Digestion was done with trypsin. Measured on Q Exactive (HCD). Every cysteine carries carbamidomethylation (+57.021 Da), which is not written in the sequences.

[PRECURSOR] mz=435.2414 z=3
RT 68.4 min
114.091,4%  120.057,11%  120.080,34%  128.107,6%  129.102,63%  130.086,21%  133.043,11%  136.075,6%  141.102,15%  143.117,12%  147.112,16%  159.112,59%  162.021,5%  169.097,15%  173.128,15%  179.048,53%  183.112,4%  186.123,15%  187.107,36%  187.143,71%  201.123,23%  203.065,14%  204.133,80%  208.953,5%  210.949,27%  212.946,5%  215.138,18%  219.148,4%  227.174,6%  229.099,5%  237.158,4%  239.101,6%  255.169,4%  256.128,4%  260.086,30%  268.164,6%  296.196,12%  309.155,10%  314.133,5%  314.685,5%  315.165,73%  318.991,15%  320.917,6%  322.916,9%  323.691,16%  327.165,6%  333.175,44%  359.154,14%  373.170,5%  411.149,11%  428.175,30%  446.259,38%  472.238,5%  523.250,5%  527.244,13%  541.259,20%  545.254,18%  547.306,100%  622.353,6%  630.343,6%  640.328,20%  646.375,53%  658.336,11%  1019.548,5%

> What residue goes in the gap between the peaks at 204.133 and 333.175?
A residue mass of 129.043, that of glutamate (E), matches the observed gap of 129.042.

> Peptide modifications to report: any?
No, there is none to report.

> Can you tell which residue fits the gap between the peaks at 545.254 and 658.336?
They sit 113.082 apart, and that matches leucine or isoleucine (L/I) (residue mass 113.084).

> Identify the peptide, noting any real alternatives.
1. VSVSDGIVTIEGK	99%

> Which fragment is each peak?
129.102: y1-H2O
130.086: y1-NH3
147.112: y1
159.112: a2
169.097: b2-H2O
173.128: internal VT-CO
183.112: internal VT-H2O
186.123: y2-H2O
187.107: b2
187.143: internal TI-CO
201.123: internal VT
203.065: internal SD
204.133: y2
215.138: internal TI
260.086: internal SDG
268.164: b3-H2O
314.685: y6-H2O^2
315.165: y3-H2O
323.691: y6^2
333.175: y3
359.154: internal VSDG
373.170: internal SDGI
446.259: y4
527.244: b6-H2O
545.254: b6
547.306: y5
630.343: a7
640.328: b7-H2O
646.375: y6
658.336: b7

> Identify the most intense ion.
The signal at m/z 547.306 is annotated y5: the last 5 residues (TIEGK), charge 1+.

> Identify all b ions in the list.
b2, b6 and b7.